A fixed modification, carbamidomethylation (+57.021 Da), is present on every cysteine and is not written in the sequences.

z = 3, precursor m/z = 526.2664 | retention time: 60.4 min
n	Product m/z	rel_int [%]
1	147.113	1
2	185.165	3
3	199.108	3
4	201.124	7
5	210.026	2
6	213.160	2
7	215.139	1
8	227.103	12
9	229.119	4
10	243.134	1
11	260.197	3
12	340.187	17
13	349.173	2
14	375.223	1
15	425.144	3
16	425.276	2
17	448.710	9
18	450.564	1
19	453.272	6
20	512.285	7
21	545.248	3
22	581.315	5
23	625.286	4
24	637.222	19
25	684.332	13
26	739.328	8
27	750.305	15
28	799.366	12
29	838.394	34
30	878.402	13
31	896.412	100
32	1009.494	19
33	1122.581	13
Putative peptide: VEPEILPDGDHDLK (0.99)
PTMs: none; Chemical formula: C69H109N17O25; Monoisotopic mass: 1575.7781 Da; Precursor mass error: -0.4 ppm; Matched intensity: 77%; Bond coverage: 10 of 13; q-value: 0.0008; Termini: one end was not made by the enzyme; Order not shown by the fragments: V1-E2, P3-E4, G9-D10
Annotated peaks: 147.113 (y1), 199.108 (int EP-CO), 201.124 (a2), 215.139 (int EI-CO), 227.103 (int EP), 229.119 (b2), 243.134 (int EI), 260.197 (y2), 340.187 (int PEI), 375.223 (y3), 425.144 (int DGDH), 448.710 (y8^2), 453.272 (int PEIL), 512.285 (y4), 637.222 (int PDGDHD), 684.332 (y6), 799.366 (y7), 878.402 (y8-H2O), 896.412 (y8), 1009.494 (y9), 1122.581 (y10)

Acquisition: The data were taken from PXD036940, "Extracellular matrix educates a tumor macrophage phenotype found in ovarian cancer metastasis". Sample: Homo sapiens. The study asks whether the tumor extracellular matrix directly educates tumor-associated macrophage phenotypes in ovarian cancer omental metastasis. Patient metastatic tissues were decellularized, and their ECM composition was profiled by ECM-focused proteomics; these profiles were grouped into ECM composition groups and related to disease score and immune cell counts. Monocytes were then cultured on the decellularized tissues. Decellularized tissue sections; ECM enriched, solubilized in 8 M urea, reduced, alkylated, Lys-C and trypsin digested; label-free nanoUPLC-MS/MS (Orbitrap), Mascot search. The sample: clinical group: ovarian cancer metastasis; extract: ECM enrichment, urea solubilization, trypsin digest. Digestion was done with trypsin. Mass spectrometer used: Q Exactive.